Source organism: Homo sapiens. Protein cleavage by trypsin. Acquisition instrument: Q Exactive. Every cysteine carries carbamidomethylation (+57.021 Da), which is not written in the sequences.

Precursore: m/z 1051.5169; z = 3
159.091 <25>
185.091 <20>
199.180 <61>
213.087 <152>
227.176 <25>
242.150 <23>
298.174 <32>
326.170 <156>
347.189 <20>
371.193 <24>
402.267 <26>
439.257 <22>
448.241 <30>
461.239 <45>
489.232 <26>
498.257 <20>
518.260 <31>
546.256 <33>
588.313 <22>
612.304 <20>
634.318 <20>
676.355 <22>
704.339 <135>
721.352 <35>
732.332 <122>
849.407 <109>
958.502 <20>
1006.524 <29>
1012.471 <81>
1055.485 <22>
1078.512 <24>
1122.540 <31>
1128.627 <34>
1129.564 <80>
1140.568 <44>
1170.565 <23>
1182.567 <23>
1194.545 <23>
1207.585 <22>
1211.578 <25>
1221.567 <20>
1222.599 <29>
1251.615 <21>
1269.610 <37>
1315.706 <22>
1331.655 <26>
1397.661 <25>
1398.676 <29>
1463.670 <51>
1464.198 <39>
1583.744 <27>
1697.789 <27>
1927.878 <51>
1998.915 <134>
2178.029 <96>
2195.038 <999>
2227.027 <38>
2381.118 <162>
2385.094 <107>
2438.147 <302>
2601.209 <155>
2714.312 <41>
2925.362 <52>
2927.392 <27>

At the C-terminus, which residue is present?
Lysine [K].

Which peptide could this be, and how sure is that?
#1 LLPDIYGWPVATENWEQKYGASWTAEK (confident, 99%)

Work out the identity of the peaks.
347.189  y_3+ +AEK
448.241  y_4+ +T
634.318  y_5+ +W
721.352  y_6+ +S
849.407  y_8+ +GA
1012.471  y_9+ +Y
1140.568  y_10+ +K
1397.661  y_12+ +EQ
1583.744  y_13+ +W
1697.789  y_14+ +N
1927.878  y_16+ +TE
1998.915  y_17+ +A
2195.038  y_19+ +PV
2381.118  y_20+ +W
2438.147  y_21+ +G
2601.209  y_22+ +Y
2714.312  y_23+ +I
1463.670  y_25++ +PD
227.176  b_2+ +LL
439.257  b_4+ +PD
958.502  b_8+
2178.029  y_19-NH3+
1207.585  b_21-H2O++
199.180  a_2+
185.091  int. PD-CO
213.087  int. PD
326.170  int. LPD
489.232  int. PDIY
498.257  int. PVATE
546.256  int. PDIYG
732.332  int. PDIYGW
159.091  imm. W
1398.676  y_12+ M+1

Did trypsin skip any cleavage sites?
1 in total, after K18.

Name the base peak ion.
m/z 2195.038 represents y_19+, namely the last 19 residues (PVATENWEQKYGASWTAEK), charge 1+.

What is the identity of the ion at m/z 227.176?
You are looking at b_2+ at m/z 227.176, which corresponds to the first 2 residues (LL), charge 1+.

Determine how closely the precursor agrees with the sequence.
Error -0.1 ppm vs. calculated m/z 1051.5170.